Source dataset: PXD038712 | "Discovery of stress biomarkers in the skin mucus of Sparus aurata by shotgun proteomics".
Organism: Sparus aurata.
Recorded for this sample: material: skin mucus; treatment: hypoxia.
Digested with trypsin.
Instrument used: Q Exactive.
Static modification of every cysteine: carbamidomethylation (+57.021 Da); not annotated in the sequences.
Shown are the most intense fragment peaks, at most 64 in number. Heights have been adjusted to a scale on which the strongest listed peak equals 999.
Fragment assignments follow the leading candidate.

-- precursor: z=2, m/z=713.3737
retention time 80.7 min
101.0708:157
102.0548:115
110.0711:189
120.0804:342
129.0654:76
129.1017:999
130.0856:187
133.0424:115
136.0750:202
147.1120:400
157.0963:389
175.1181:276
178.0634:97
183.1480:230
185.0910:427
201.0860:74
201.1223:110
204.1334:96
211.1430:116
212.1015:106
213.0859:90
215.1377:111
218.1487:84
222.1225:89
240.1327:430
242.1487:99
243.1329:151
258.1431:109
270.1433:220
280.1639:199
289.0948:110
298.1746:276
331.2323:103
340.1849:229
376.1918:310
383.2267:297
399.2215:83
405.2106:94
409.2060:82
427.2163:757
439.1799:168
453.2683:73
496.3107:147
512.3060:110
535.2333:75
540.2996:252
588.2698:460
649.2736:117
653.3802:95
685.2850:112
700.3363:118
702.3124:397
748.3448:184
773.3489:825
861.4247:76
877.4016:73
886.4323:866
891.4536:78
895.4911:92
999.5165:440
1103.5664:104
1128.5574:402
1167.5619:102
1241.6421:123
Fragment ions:
102.05,imm E
157.10,a2
175.12,y1
183.15,int PI-28
185.09,b2
211.14,int PI
212.10,int NP
213.09,int PD
215.14,int IE-28
243.13,int IE
280.16,b3-18
298.17,b3
340.18,int PIE
376.19,y3
399.22,a4
409.21,b4-18
427.22,b4
453.27,int PIEI
512.31,a5
540.30,b5
588.27,y5
653.38,b6
685.29,y6-17
702.31,y6
773.35,y7
886.43,y8
999.52,y9
1128.56,y10
1241.64,y11
Assignment: SPIEILANPDNSR (confidence 99%)
Modifications: none; Calculated mass: 1424.7260 Da; Mass error: +4.8 ppm; Intensity explained: 57%; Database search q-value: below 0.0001; Organism: Sparus aurata; Observed mass: 1424.733 Da
Looks chimeric with: IDDPNPSPPEDVIVNSEDGK, charge 3, m/z 713.00; its peaks: y1 147.11, y2 204.13, y5 535.23, y6 649.27, y7 748.34, y8 861.42